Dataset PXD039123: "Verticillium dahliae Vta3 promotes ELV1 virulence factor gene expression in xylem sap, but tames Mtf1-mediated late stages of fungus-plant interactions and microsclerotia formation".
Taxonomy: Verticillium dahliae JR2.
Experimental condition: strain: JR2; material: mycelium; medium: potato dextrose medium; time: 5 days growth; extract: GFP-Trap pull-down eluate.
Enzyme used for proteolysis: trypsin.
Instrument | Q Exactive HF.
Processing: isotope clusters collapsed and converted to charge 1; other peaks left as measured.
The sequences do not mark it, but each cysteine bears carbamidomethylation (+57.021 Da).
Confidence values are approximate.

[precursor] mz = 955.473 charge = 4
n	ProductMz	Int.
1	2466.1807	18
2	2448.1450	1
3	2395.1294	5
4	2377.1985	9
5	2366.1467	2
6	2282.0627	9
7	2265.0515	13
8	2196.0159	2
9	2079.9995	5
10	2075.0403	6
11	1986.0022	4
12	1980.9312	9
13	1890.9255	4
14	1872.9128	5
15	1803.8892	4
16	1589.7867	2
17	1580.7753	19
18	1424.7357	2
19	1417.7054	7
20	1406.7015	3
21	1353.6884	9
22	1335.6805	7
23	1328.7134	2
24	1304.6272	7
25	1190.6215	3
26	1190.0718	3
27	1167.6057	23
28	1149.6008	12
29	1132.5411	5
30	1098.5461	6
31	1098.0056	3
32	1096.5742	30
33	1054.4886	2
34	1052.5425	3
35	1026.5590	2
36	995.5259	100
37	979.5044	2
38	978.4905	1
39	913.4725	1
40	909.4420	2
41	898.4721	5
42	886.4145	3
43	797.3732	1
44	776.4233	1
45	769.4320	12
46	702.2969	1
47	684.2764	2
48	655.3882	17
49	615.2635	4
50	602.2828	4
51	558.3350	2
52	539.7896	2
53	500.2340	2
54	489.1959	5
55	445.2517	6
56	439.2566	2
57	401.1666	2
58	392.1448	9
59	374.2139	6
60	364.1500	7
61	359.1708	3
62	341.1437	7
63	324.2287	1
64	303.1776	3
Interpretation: (ac)-ADYPIIDSHIHLYPSSEVDSLAWATPENPIAAQR, probability 99%
Monoisotopic mass: 3817.8588 Da; Bond coverage: 22 of 33; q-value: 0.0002; Observed mass: 3817.863 Da; Order not shown by the fragments: A1-Y3, I6-H9, I10-H11, P14-E17, D19-S20, Q33-R34
Peak identities: 303.1776 = y2; 324.2287 = int PII; 341.1437 = int PEN; 359.1708 = int WAT; 364.1500 = a3; 374.2139 = y3; 392.1448 = b3; 401.1666 = int PSSE; 439.2566 = int PIID; 445.2517 = y4; 489.1959 = b4; 500.2340 = int PSSEV; 539.7896 = y10-H2O++; 558.3350 = y5; 602.2828 = b5; 615.2635 = int PSSEVD; 655.3882 = y6; 769.4320 = y7; 898.4721 = y8; 978.4905 = y9-NH3; 995.5259 = y9; 1054.4886 = b9; 1096.5742 = y10; 1149.6008 = y11-H2O; 1167.6057 = y11; 1304.6272 = b11; 1335.6805 = y12-H2O; 1353.6884 = y12; 1417.7054 = b12; 1424.7357 = y13; 1580.7753 = b13; 1980.9312 = b17; 2079.9995 = b18; 2282.0627 = b20; 2395.1294 = b21; 2466.1807 = b22